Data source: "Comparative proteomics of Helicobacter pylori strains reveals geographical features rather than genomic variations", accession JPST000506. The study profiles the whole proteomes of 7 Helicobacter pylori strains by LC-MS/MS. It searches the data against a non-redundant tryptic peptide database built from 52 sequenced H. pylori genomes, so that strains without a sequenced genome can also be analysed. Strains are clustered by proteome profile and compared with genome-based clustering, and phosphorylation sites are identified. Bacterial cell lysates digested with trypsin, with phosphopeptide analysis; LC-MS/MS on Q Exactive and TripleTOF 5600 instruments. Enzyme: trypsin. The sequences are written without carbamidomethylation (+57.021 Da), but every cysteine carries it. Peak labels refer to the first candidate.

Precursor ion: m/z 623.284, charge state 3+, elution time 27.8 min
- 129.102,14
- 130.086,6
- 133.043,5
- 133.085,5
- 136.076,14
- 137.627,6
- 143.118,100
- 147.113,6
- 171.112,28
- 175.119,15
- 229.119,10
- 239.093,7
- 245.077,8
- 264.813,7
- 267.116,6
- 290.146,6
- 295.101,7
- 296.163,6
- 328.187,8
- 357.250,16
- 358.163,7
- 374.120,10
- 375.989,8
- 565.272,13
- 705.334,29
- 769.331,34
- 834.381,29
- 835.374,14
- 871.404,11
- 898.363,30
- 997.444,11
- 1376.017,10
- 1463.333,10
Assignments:
* 175.119 = y_1
* 290.146 = y_2
* 565.272 = y_4
* 769.331 = y_6
* 898.363 = y_7
* 997.444 = y_8
* 171.112 = b_2
* 871.404 = b_8
* 705.334 = y_6-CH4SO
* 143.118 = a_2
* 229.119 = internal-LD
* 245.077 = internal-ED
* 328.187 = internal-LDV
* 358.163 = internal-IED
* 374.120 = internal-EDE
Peptide call: GIEDELDVVEGM[Oxidation]QFDR (90%)
Modified residues: oxidation on M12
Calculated mass: 1866.8306 Da
Explained intensity: 65%
Cleavages seen: 7 of 15
Protein match: Chaperonin GroEL (groEL, P42383)
Residues: 181-196
Taxon: Helicobacter pylori
Neutral mass: 1866.830 Da
Residues whose order the peaks leave open: G1-I2, E3-V8, G11-M12, Q13-F14